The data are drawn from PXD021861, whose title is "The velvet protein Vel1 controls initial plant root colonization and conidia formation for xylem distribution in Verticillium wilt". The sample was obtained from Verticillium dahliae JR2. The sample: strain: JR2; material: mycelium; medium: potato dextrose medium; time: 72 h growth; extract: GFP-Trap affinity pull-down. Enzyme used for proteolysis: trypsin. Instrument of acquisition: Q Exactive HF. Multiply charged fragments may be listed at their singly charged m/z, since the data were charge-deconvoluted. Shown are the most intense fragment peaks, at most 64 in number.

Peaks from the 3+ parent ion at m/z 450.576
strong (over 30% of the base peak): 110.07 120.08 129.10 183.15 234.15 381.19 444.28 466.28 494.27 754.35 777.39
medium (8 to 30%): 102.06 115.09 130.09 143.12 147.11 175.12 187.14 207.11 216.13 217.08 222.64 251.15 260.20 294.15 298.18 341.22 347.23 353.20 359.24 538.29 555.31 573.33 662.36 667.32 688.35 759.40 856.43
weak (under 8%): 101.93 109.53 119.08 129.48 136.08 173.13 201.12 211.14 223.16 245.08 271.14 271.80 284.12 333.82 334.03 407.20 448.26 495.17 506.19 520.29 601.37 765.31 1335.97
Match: SGVHLPADEPISK
Reliability: very strong
Formula: C59H96N16O20
Share of listed intensity explained: 67%
Bonds covered: 9 of 12
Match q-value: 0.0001
Observed mass: 1348.706 Da
Order not shown by the fragments: S1-H4
What each peak is: 147.11: y1; 234.15: y2; 347.23: y3; 444.28: y4; 222.64: y4++; 573.33: y5; 688.35: y6; 759.40: y7; 856.43: y8; 381.19: b4; 494.27: b5; 662.36: b7; 777.39: b8; 129.10: y1-H2O; 130.09: y1-NH3; 555.31: y5-H2O; 216.13: a3; 353.20: a4; 466.28: a5; 173.13: internal-IS-CO; 183.15: internal-LP-CO; 201.12: internal-IS; 211.14: internal-LP; 217.08: internal-DE-CO; 223.16: internal-HL-CO; 245.08: internal-DE; 251.15: internal-HL; 284.12: internal-PAD; 294.15: internal-GVH; 298.18: internal-PIS; 102.06: immonium E; 110.07: immonium H